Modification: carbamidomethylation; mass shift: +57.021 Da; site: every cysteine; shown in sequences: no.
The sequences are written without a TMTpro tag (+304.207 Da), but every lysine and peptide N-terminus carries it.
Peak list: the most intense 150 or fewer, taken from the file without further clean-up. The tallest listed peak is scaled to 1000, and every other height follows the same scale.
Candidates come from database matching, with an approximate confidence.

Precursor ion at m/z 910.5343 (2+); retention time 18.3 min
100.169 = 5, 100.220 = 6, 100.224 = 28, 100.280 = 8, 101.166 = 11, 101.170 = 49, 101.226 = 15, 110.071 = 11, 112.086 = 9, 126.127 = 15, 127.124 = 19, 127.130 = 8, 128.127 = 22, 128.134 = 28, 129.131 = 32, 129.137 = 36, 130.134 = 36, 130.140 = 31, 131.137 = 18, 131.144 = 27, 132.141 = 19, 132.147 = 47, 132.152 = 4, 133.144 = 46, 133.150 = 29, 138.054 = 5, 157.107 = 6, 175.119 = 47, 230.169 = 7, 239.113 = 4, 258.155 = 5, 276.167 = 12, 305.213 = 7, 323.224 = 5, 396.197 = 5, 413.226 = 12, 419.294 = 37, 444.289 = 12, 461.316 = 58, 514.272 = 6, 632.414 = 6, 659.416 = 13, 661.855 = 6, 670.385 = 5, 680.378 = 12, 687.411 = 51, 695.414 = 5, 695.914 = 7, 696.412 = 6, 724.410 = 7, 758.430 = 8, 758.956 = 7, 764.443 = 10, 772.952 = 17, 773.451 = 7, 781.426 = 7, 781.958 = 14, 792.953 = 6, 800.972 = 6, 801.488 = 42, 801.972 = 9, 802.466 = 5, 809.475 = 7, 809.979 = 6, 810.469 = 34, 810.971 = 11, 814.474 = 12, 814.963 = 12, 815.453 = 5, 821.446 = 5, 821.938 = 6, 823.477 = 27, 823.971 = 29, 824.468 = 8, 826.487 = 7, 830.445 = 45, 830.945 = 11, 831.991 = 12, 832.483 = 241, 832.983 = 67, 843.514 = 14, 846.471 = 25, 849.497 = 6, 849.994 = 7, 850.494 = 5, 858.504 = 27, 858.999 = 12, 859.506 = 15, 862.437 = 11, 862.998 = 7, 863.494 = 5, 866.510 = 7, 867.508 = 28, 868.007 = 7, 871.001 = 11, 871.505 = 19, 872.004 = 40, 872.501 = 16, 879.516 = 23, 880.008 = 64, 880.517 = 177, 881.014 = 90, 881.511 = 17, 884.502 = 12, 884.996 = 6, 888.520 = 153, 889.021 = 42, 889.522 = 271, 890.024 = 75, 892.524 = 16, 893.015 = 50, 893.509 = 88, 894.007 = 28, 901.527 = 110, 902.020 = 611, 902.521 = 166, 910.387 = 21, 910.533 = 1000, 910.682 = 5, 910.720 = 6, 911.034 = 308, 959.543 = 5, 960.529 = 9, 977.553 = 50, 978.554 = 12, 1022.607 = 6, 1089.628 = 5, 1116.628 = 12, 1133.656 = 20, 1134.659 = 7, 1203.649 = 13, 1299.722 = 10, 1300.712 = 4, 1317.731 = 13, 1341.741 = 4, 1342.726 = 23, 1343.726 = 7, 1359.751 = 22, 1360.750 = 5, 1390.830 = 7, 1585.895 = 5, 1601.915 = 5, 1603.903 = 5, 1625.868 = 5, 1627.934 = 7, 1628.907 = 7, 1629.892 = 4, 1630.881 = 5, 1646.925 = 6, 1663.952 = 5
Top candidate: RPERPVGPLTHTR 99%
Formula: C73[13C]7H135N25[15N]2O21; Explained intensity: 59%; Protein: SH3 domain-containing kinase-binding protein 1 (SH3KBP1, Q96B97); Order not shown by the fragments: P2-E3, P5-V6, P8-L9
Matched peaks: 110.07 imm(H); 112.09 imm(R-NH3); 126.13 reporter ion; 127.12 reporter ion; 127.13 reporter ion; 128.13 reporter ion; 128.13 reporter ion; 129.13 reporter ion; 129.14 reporter ion; 130.13 reporter ion; 130.14 reporter ion; 131.14 reporter ion; 131.14 reporter ion; 132.14 reporter ion; 132.15 reporter ion; 132.15 reporter ion; 133.14 reporter ion; 133.15 reporter ion; 157.11 y1-H2O; 175.12 y1; 239.11 internal-TH; 258.16 y2-H2O; 276.17 y2; 305.21 cleaved tag; 396.20 y3-NH3; 413.23 y3; 461.32 b1; 514.27 y4; 659.42 a3; 670.39 b3-NH3; 680.38 y12++; 687.41 b3; 695.41 b10-H2O++; 695.91 b10-NH3++; 696.41 b10-NH3++ M+1; 724.41 y6; 764.44 b11-NH3++; 772.95 b11++; 773.45 b11++ M+1; 781.43 y7; 814.47 b12-H2O++; 814.96 b12-NH3++; 823.48 b12++; 826.49 b4-NH3; 843.51 b4; 901.53 precursor-H2O++; 902.02 precursor-NH3++; 902.52 precursor-NH3++ M+1; 910.53 precursor++; 911.03 precursor++ M+1; 959.54 y9-H2O; 960.53 y9-NH3; 977.55 y9; 978.55 y9 M+1; 1022.61 b6-NH3; 1116.63 y10-NH3; 1133.66 y10; 1134.66 y10 M+1; 1341.74 y12-H2O; 1342.73 y12-NH3; 1343.73 y12-NH3 M+1; 1359.75 y12; 1360.75 y12 M+1; 1627.93 b12-H2O; 1628.91 b12-NH3

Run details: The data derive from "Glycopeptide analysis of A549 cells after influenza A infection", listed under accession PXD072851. The proteins underwent trypsin digestion. The fragments were produced by HCD.